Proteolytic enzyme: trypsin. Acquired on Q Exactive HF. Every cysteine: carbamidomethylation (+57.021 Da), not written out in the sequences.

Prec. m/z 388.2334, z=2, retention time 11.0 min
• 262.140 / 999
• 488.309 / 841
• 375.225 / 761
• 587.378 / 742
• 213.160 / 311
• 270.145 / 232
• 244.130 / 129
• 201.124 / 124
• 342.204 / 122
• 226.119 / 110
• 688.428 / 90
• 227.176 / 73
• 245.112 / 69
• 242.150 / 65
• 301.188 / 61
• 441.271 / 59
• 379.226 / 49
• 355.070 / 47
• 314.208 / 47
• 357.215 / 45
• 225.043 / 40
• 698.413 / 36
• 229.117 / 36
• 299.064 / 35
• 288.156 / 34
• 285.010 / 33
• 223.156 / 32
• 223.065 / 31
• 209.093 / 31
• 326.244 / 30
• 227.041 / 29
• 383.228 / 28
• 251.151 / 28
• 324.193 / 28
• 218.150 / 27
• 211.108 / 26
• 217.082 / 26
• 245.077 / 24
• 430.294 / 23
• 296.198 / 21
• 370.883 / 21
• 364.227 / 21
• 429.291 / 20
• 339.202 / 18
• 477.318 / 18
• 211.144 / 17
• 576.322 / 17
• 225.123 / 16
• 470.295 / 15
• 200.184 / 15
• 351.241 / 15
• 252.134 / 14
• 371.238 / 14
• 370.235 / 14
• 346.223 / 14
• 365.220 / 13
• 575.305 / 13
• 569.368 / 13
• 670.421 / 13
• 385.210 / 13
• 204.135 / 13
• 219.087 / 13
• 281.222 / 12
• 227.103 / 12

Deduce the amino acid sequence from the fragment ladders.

The precursor ion at m/z 388.2334 carries charge 2+, so its neutral mass is 774.452 Da.

y series, read from the C-terminus, starting from water plus a proton (19.018):
y2 262.140: +243.122 = a gap that could be D + K, or R + S
y3 375.225: +113.085 = L/I
y4 488.309: +113.084 = L/I
y5 587.378: +99.069 = V
y6 688.428: +101.050 = T
What remains between the final y ion and the whole peptide (MH+)? 87.03 = S

Reading, N- to C-terminus: STVLL[243.122 Da] (unresolved stretches are given as masses). Mass does not tell L from I, so L stands for either.

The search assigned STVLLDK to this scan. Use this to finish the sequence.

243.122: DK, 243.122 by calculation
The peptide's calculated mass is 774.449 Da.

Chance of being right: 0.99
Assigned peaks: 201.124 int(TV); 213.160 int(VL); 227.176 int(LL); 229.117 int(LD); 244.130 y2-H2O; 245.112 y2-NH3; 262.140 y2; 270.145 b3-H2O; 288.156 b3; 296.198 int(TVL-H2O); 314.208 int(TVL); 326.244 int(VLL); 342.204 int(LLD); 357.215 y3-H2O; 375.225 y3; 379.226 prec-H2O++; 383.228 b4-H2O; 441.271 int(VLLD); 470.295 y4-H2O; 488.309 y4; 569.368 y5-H2O; 587.378 y5; 670.421 y6-H2O; 688.428 y6